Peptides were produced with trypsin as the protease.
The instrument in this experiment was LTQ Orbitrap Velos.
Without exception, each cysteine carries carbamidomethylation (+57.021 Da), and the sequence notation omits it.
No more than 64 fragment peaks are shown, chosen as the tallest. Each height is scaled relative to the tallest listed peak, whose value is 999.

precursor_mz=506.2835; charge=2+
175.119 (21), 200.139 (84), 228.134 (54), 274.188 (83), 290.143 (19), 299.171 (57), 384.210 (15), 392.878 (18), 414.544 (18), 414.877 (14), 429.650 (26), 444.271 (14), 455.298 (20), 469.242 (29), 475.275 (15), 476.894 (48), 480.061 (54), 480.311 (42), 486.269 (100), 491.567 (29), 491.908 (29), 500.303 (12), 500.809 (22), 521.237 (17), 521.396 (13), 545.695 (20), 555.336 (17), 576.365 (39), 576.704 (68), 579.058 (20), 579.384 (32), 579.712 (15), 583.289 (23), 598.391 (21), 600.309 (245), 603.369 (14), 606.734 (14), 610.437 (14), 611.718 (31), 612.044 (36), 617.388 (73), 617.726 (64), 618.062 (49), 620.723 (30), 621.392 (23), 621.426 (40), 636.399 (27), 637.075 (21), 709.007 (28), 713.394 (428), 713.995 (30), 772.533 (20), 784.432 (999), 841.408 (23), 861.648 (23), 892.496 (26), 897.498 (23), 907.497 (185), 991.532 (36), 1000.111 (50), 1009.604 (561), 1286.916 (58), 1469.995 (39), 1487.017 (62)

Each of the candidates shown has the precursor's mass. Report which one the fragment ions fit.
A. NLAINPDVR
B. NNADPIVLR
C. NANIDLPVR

Option: A; peptide: NLAINPDVR.

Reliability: high
Peak assignments:
175.119: y1
200.139: a2
228.134: b2
274.188: y2
299.171: b3
384.210: y7-NH3^2+
469.242: y4-NH3
486.269: y4
583.289: y5-NH3
600.309: y5
713.394: y6
784.432: y7